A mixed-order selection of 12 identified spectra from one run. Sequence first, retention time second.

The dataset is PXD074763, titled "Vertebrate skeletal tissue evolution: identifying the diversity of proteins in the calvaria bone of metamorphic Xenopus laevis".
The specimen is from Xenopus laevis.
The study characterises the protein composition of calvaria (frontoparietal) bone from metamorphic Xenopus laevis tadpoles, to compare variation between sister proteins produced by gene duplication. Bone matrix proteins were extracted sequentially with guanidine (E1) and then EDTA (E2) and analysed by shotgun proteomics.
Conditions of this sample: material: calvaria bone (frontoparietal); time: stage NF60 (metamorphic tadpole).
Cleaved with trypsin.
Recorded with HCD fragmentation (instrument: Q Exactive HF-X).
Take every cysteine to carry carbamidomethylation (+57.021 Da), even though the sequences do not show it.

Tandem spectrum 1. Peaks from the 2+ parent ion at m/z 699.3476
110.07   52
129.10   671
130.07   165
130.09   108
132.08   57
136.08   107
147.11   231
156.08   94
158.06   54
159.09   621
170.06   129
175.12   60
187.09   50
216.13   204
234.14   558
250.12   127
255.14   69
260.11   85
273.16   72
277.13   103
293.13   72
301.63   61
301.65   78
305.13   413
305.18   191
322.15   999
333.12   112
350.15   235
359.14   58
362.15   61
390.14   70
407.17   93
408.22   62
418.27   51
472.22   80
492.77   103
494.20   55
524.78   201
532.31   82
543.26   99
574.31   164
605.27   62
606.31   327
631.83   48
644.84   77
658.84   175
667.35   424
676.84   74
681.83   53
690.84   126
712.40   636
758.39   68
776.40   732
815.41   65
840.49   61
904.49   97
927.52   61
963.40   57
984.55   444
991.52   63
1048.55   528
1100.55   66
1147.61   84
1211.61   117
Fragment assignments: 129.10 (y1-H2O) | 130.09 (y1-NH3) | 136.08 (immonium Y) | 147.11 (y1) | 159.09 (immonium W) | 216.13 (y2-H2O) | 234.14 (y2) | 255.14 (int(GSK-H2O)) | 273.16 (int(GSK)) | 305.18 (y3) | 322.15 (a2) | 350.15 (b2) | 359.14 (int(PM[+15.9949]N)) | 407.17 (b3) | 418.27 (y4) | 472.22 (int(PM[+15.9949]NL)) | 492.77 (y10-CH4SO++) | 494.20 (b4) | 524.78 (y10++) | 532.31 (y5) | 543.26 (int(PM[+15.9949]NLA)) | 574.31 (y11-CH4SO++) | 605.27 (b5-NH3) | 606.31 (y11++) | 667.35 (p-CH4SO++) | 712.40 (y7-CH4SO) | 758.39 (y7-H2O) | 776.40 (y7) | 840.49 (y8-CH4SO) | 904.49 (y8) | 927.52 (y9-CH4SO) | 963.40 (b8-NH3) | 984.55 (y10-CH4SO) | 991.52 (y9) | 1048.55 (y10) | 1100.55 (b10-CH4SO) | 1147.61 (y11-CH4SO) | 1211.61 (y11)
Leading candidate: WYGSKPM[+15.9949]NLASK, probability 99%
Eluted at 18.4 min

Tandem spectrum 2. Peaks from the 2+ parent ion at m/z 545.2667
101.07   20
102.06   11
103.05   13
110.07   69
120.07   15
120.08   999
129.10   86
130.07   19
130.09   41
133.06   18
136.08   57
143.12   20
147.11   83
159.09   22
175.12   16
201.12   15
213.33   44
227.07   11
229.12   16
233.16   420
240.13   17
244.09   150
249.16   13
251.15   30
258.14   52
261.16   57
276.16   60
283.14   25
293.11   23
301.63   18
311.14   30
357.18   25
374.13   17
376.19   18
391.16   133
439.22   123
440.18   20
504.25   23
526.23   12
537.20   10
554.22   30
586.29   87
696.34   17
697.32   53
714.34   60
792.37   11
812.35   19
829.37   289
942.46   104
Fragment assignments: 101.07 (immonium Q) | 102.06 (immonium E) | 120.08 (immonium F) | 129.10 (y1-H2O) | 130.09 (y1-NH3) | 136.08 (immonium Y) | 147.11 (y1) | 201.12 (int(LD-CO)) | 229.12 (int(LD)) | 233.16 (a2) | 244.09 (int(DQ)) | 258.14 (y2-H2O) | 261.16 (b2) | 276.16 (y2) | 283.14 (int(FY-CO)) | 293.11 (int(YE)) | 311.14 (int(FY)) | 357.18 (int(LDQ)) | 376.19 (b3) | 391.16 (int(DQF)) | 439.22 (y3) | 440.18 (int(FYE)) | 504.25 (b4) | 554.22 (int(DQFY)) | 586.29 (y4) | 696.34 (y5-H2O) | 697.32 (y5-NH3) | 714.34 (y5) | 812.35 (y6-NH3) | 829.37 (y6) | 942.46 (y7)
Leading candidate: FLDQFYEK, probability 99%
Eluted at 37.3 min

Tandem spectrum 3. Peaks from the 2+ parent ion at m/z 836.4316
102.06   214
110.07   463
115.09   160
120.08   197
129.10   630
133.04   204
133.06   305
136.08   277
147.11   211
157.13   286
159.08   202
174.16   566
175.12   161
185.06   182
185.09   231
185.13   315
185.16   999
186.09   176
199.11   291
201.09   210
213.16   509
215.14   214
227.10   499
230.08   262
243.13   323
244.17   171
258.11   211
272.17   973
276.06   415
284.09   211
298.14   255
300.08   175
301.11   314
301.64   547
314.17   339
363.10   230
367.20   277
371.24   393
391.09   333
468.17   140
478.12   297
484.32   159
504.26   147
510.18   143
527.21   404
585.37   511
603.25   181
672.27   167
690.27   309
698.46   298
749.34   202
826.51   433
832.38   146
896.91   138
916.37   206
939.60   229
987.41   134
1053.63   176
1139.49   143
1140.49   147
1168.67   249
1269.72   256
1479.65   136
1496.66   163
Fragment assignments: 102.06 (a1) | 175.12 (y1) | 272.17 (y2) | 284.09 (b3-H2O) | 371.24 (y3) | 484.32 (y4) | 585.37 (y5) | 698.46 (y6) | 826.51 (y7) | 939.60 (y8) | 1053.63 (y9) | 1168.67 (y10) | 1269.72 (y11)
Leading candidate: EDGTTDNLQLTLVPR, probability 99%
Eluted at 44.5 min

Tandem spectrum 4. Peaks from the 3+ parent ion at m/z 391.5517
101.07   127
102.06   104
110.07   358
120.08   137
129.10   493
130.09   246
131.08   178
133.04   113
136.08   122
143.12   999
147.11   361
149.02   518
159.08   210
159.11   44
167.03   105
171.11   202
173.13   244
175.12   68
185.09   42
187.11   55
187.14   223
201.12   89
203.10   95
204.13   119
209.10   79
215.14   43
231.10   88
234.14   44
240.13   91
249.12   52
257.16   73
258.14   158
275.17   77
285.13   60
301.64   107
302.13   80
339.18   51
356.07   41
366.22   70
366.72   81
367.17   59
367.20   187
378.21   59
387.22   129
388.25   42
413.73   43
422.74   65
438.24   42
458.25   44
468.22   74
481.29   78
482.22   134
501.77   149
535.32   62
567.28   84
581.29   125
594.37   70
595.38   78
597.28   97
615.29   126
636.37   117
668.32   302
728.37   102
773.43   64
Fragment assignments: 101.07 (immonium Q) | 110.07 (immonium H) | 120.08 (immonium F) | 129.10 (y1-H2O) | 130.09 (y1-NH3) | 143.12 (a2) | 147.11 (y1) | 171.11 (b2) | 240.13 (b3-H2O) | 257.16 (y2-H2O) | 258.14 (b3) | 275.17 (y2) | 367.17 (int(SAAH)) | 378.21 (y6-H2O++) | 387.22 (y6++) | 388.25 (y3) | 413.73 (y7-H2O++) | 422.74 (y7++) | 458.25 (y8++) | 501.77 (y9++) | 535.32 (y4) | 636.37 (y5) | 773.43 (y6)
Leading candidate: AVSAAHTFLQK, probability 99%
Eluted at 18.8 min

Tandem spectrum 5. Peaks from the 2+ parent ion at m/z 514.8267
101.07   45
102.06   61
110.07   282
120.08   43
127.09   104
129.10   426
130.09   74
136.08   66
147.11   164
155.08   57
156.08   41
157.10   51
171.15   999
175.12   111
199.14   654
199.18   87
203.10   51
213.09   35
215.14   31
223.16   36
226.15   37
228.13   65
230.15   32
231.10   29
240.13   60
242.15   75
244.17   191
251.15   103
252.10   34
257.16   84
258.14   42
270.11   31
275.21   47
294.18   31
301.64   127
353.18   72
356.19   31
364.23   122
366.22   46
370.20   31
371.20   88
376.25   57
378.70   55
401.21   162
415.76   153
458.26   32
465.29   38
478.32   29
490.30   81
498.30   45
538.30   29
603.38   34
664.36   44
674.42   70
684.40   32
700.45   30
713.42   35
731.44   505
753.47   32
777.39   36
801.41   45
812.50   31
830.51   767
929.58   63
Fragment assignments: 129.10 (y1-H2O) | 130.09 (y1-NH3) | 147.11 (y1) | 157.10 (int(VG)) | 171.15 (a2) | 199.14 (b2) | 228.13 (int(LN)) | 230.15 (int(TK)) | 242.15 (int(GAL)) | 275.21 (y2) | 356.19 (int(GALN)) | 366.22 (y7++) | 376.25 (y3) | 415.76 (y8++) | 465.29 (y9++) | 490.30 (y4) | 603.38 (y5) | 674.42 (y6) | 713.42 (y7-H2O) | 731.44 (y7) | 812.50 (y8-H2O) | 830.51 (y8) | 929.58 (y9)
Leading candidate: VVVGALNTKK, probability 99%
Eluted at 15.6 min

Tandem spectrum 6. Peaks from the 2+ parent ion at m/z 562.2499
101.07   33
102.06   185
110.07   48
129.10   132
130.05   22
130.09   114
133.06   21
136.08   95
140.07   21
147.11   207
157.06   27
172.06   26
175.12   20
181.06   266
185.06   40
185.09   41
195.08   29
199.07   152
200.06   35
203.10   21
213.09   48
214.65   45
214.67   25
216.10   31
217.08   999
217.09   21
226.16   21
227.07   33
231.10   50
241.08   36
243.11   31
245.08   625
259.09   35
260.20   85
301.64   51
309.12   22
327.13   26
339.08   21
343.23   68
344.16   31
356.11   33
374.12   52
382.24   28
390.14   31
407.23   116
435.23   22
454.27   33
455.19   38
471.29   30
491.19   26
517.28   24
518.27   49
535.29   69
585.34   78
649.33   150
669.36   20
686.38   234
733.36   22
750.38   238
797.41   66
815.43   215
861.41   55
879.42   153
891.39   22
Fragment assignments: 101.07 (immonium Q) | 102.06 (immonium E) | 129.10 (y1-H2O) | 130.09 (y1-NH3) | 147.11 (y1) | 203.10 (int(ET-CO)) | 213.09 (int(ET-H2O)) | 216.10 (int(TN)) | 217.08 (a2) | 227.07 (b2-H2O) | 231.10 (int(ET)) | 241.08 (int(EE-H2O)) | 243.11 (int(NQ)) | 245.08 (b2) | 259.09 (int(EE)) | 260.20 (y2) | 343.23 (y3-CH4SO) | 344.16 (int(TNQ)) | 356.11 (b3-H2O) | 374.12 (b3) | 390.14 (int(NQM[+15.9949])) | 407.23 (y3) | 471.29 (y4-CH4SO) | 491.19 (int(TNQM[+15.9949])) | 517.28 (y4-H2O) | 518.27 (y4-NH3) | 535.29 (y4) | 585.34 (y5-CH4SO) | 649.33 (y5) | 686.38 (y6-CH4SO) | 733.36 (y6-NH3) | 750.38 (y6) | 815.43 (y7-CH4SO) | 861.41 (y7-H2O) | 879.42 (y7)
Leading candidate: DEETNQM[+15.9949]LK, probability 99%
Eluted at 13.5 min

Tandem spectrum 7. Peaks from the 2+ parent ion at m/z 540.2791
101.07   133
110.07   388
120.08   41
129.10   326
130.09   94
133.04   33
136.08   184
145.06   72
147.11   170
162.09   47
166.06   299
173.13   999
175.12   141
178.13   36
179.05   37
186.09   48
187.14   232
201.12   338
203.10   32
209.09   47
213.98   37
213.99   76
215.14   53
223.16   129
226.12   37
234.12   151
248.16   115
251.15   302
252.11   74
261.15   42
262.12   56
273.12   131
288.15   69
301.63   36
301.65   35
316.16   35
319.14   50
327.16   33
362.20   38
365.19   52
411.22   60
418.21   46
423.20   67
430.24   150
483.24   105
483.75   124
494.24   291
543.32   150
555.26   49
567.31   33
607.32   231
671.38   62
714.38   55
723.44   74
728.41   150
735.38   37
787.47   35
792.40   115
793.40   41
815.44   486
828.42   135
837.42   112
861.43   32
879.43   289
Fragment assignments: 101.07 (immonium Q) | 173.13 (a2) | 175.12 (y1) | 201.12 (b2) | 273.12 (int(SGQ)) | 288.15 (b3) | 327.16 (b4-H2O) | 423.20 (y3) | 430.24 (y4-CH4SO) | 494.24 (y4) | 543.32 (y5-CH4SO) | 607.32 (y5) | 671.38 (y6-CH4SO) | 728.41 (y7-CH4SO) | 735.38 (y6) | 792.40 (y7) | 815.44 (y8-CH4SO) | 861.43 (y8-H2O) | 879.43 (y8)
Leading candidate: SLSGQIATM[+15.9949]R, probability 99%
Eluted at 19.3 min

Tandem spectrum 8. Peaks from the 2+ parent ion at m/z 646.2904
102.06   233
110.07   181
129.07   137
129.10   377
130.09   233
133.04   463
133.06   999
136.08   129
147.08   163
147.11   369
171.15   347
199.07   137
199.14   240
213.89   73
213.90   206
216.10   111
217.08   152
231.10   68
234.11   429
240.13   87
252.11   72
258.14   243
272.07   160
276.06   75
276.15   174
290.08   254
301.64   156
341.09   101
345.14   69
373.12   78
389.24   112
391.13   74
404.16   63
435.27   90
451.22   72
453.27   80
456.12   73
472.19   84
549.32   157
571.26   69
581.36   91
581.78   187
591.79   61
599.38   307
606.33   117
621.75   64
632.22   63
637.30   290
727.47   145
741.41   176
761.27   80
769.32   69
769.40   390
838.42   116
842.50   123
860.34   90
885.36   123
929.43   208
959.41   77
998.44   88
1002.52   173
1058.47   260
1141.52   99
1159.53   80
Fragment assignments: 102.06 (immonium E) | 110.07 (immonium H) | 133.04 (immonium C(cam)) | 133.06 (y1) | 136.08 (immonium Y) | 171.15 (a2) | 199.14 (b2) | 216.10 (y2-H2O) | 217.08 (y2-NH3) | 234.11 (y2) | 345.14 (y3-H2O) | 373.12 (int(CET-H2O)) | 391.13 (int(CET)) | 435.27 (b4) | 472.19 (int(HNGY)) | 549.32 (b5) | 571.26 (b10-H2O++) | 606.33 (b6) | 741.41 (a7) | 769.40 (b7) | 929.43 (b8) | 1058.47 (b9) | 1141.52 (b10-H2O) | 1159.53 (b10)
Leading candidate: VVVHNGYCETN, probability 99%
Eluted at 16.1 min

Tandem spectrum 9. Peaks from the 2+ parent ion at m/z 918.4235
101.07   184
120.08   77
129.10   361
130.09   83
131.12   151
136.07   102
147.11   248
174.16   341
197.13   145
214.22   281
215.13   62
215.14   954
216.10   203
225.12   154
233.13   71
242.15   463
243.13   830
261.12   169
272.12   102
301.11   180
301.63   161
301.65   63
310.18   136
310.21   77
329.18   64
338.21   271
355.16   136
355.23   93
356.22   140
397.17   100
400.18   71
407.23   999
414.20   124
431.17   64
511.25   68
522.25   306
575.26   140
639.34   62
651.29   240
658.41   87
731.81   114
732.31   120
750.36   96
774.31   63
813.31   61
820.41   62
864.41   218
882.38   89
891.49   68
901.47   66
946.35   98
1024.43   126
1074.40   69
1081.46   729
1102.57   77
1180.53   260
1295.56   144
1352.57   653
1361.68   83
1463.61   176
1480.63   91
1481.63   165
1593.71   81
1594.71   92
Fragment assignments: 101.07 (immonium Q) | 129.10 (y1-H2O) | 130.09 (y1-NH3) | 136.07 (immonium Y) | 147.11 (y1) | 215.14 (a2) | 225.12 (b2-H2O) | 233.13 (int(PY-CO)) | 242.15 (int(LQ)) | 243.13 (b2) | 261.12 (int(PY)) | 272.12 (int(GDV)) | 301.11 (int(QGD)) | 310.18 (y2) | 338.21 (b3-H2O) | 355.23 (int(ILQ)) | 356.22 (b3) | 400.18 (int(QGDV)) | 407.23 (y3) | 414.20 (int(LQGD)) | 431.17 (int(VGCN)) | 522.25 (y4) | 651.29 (y5) | 731.81 (y13-H2O++) | 732.31 (y13-H2O++ isotope) | 750.36 (y6) | 864.41 (y7) | 1024.43 (y8) | 1081.46 (y9) | 1180.53 (y10) | 1295.56 (y11) | 1352.57 (y12) | 1463.61 (y13-NH3) | 1480.63 (y13) | 1593.71 (y14) | 1594.71 (y14 isotope)
Leading candidate: EILQGDVGCNVEDPYK, probability 99%
Eluted at 35.8 min

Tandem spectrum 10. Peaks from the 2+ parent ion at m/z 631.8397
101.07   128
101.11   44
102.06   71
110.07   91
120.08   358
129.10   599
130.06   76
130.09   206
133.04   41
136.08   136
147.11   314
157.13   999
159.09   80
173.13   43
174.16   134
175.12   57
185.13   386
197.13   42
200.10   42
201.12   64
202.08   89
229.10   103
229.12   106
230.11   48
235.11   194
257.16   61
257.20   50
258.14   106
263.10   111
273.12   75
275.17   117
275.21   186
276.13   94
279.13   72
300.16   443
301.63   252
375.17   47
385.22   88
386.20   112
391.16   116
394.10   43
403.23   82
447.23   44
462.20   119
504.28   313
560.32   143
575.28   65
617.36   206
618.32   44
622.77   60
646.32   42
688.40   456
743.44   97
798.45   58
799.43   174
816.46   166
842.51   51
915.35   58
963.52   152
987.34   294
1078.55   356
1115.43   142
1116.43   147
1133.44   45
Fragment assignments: 101.07 (immonium Q) | 101.11 (immonium K) | 120.08 (immonium F) | 129.10 (y1-H2O) | 130.09 (y1-NH3) | 147.11 (y1) | 157.13 (a2) | 185.13 (b2) | 200.10 (int(QA)) | 201.12 (int(ID-CO)) | 229.12 (int(ID)) | 230.11 (int(TQ)) | 235.11 (int(DF-CO)) | 257.16 (y2-H2O) | 258.14 (y2-NH3) | 263.10 (int(DF)) | 275.17 (y2) | 276.13 (int(FQ)) | 300.16 (b3) | 385.22 (y3-H2O) | 386.20 (y3-NH3) | 391.16 (int(DFQ)) | 403.23 (y3) | 447.23 (b4) | 462.20 (int(DFQA)) | 504.28 (y4) | 575.28 (b5) | 617.36 (y5) | 646.32 (b6) | 688.40 (y6) | 798.45 (y7-H2O) | 799.43 (y7-NH3) | 816.46 (y7) | 963.52 (y8) | 1078.55 (y9)
Leading candidate: AIDFQALTQQK, probability 99%
Eluted at 38.0 min

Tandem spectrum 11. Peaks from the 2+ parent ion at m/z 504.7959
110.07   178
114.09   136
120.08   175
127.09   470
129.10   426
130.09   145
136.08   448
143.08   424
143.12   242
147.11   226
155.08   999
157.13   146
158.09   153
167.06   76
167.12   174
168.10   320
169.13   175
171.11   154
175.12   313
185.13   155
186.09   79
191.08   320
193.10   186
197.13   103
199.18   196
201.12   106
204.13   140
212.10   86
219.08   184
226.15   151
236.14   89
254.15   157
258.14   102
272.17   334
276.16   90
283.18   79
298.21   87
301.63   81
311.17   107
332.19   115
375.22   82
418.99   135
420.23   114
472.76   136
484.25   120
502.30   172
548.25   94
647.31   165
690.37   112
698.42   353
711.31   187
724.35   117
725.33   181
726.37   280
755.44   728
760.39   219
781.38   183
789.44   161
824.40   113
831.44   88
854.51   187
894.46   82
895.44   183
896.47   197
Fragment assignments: 127.09 (a2) | 129.10 (y1-H2O) | 130.09 (y1-NH3) | 147.11 (y1) | 155.08 (b2) | 204.13 (y2) | 226.15 (a3) | 236.14 (b3-H2O) | 254.15 (b3) | 283.18 (a4) | 311.17 (b4) | 332.19 (y3) | 502.30 (y5) | 698.42 (y7) | 755.44 (y8) | 854.51 (y9)
Leading candidate: GPVGPVGLQGK, probability 99%
Eluted at 21.7 min

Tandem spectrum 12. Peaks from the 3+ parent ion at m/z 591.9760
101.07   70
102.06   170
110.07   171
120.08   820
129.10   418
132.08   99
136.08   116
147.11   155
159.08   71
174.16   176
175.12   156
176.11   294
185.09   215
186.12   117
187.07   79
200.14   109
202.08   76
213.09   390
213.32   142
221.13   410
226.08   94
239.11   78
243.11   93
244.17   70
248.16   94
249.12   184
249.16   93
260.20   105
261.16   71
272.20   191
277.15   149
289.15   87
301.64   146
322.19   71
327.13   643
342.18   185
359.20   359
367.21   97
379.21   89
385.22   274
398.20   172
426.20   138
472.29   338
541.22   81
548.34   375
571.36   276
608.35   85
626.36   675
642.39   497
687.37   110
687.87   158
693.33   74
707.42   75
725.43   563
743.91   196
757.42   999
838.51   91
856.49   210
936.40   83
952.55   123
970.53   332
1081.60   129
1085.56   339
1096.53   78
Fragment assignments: 102.06 (immonium E) | 110.07 (immonium H) | 120.08 (immonium F) | 129.10 (y1-H2O) | 147.11 (y1) | 221.13 (a2) | 248.16 (y2) | 249.12 (b2) | 322.19 (int(AIH)) | 367.21 (y3-H2O) | 379.21 (int(GAIH)) | 385.22 (y3) | 608.35 (y6-H2O) | 626.36 (y6) | 693.33 (b7) | 707.42 (y7-H2O) | 725.43 (y7) | 838.51 (y8) | 936.40 (b9) | 952.55 (y9) | 1081.60 (y10)
Leading candidate: FTGSSNVENIVGAIHTK, probability 99%
Eluted at 35.2 min